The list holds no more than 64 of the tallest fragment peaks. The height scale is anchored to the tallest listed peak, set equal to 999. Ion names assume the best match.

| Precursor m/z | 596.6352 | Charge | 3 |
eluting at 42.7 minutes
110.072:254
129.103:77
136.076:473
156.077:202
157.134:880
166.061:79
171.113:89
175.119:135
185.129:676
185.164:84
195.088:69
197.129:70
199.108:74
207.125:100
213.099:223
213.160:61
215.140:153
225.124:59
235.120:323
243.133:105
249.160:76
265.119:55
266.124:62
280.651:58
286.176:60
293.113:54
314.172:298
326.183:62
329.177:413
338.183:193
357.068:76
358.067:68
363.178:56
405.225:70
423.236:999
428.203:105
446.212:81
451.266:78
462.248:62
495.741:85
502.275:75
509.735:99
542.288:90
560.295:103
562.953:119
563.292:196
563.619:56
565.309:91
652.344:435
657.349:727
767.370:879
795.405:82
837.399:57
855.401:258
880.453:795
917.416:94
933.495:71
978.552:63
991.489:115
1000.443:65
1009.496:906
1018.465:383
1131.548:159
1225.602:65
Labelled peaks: [(110.072, "imm. H"), (136.076, "imm. Y"), (156.077, "y1"), (171.113, "a2"), (195.088, "y2-H2O"), (199.108, "b2"), (207.125, "internal PH-CO"), (213.099, "y2"), (235.120, "internal PH"), (265.119, "internal YE-CO"), (266.124, "internal AGH"), (280.651, "y5 2+"), (293.113, "internal YE"), (326.183, "y3"), (329.177, "y6 2+"), (363.178, "internal PAGH"), (405.225, "y4-H2O"), (423.236, "y4"), (428.203, "b8 2+"), (446.212, "b5-H2O"), (462.248, "internal PAGHV"), (502.275, "internal PHPLG"), (509.735, "b9 2+"), (560.295, "y5"), (562.953, "y15 3+"), (563.292, "b6"), (657.349, "y6"), (795.405, "y14 2+"), (855.401, "b8"), (933.495, "y8"), (1018.465, "b9"), (1131.548, "b10"), (1225.602, "y10")]
Top candidate: TPAGHVYEYIPHPLGH
Match confidence: 0.99
Mods: none; Calculated mass: 1786.8791 Da; Protein: SLIT and NTRK-like protein 5 (SLITRK5, O94991); Taxon: Homo sapiens; Measured neutral mass: 1786.884 Da

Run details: The specimen is from Homo sapiens. Fragmentation | HCD.